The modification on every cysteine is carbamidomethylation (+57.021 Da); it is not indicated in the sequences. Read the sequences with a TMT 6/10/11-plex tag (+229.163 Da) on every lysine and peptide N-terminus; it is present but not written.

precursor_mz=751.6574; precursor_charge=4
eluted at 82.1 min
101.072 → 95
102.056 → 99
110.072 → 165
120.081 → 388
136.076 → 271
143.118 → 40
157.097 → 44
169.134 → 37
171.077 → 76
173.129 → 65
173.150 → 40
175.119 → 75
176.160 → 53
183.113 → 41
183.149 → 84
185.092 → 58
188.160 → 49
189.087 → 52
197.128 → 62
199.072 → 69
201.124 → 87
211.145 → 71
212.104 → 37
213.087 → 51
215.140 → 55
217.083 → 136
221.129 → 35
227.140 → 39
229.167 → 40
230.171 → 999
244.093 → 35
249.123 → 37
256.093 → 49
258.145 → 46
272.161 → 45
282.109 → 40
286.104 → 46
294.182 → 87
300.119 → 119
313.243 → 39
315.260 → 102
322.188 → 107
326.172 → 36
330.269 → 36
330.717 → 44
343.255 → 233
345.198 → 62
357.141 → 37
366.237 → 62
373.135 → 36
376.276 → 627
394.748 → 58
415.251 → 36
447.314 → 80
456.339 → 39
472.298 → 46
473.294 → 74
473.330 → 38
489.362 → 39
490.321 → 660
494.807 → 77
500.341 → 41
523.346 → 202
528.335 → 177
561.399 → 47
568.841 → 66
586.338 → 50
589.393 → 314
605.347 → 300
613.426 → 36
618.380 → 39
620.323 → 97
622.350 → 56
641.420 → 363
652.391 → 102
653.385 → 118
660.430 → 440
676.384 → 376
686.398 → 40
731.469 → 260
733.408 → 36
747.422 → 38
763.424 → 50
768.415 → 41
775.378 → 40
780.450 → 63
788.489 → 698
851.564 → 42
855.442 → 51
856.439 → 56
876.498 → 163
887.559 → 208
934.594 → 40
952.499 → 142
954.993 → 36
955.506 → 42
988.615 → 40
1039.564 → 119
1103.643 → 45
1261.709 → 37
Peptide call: IFVAAGVTDTGLTSSSEVYSIADNK
Confidence: 0.99
Mods: only the fixed ones
Precursor error: +5.0 ppm
Matched intensity: 63%
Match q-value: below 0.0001
Precursor neutral mass: 3002.600 Da
Order not fixed by the main ion series: T10-G11, L12-V18, S20-I21, D23-N24
Fragment ions:
imm E 102.056
imm F 120.081
imm Y 136.076
int GV 157.097
int TS-H2O 171.077
int VT-CO 173.129
int VT-H2O 183.113
int TS 189.087
int LT-H2O 197.128
int TD-H2O 199.072
int VT 201.124
int LT 215.140
int TD 217.083
whole tag 230.171
int GVT 258.145
int TGL 272.161
a1 315.260
b1 343.255
y1 376.276
y2-NH3 473.294
b2 490.321
a3 561.399
b3 589.393
y3 605.347
b4 660.430
y4 676.384
b5 731.469
b6 788.489
y6 876.498
b7 887.559
b8 988.615
y7 1039.564
b9 1103.643
b11 1261.709

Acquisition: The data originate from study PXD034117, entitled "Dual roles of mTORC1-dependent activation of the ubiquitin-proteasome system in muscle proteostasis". The sample analysed here came from Mus musculus. Digestion: trypsin. Note that the instrument was Q Exactive HF.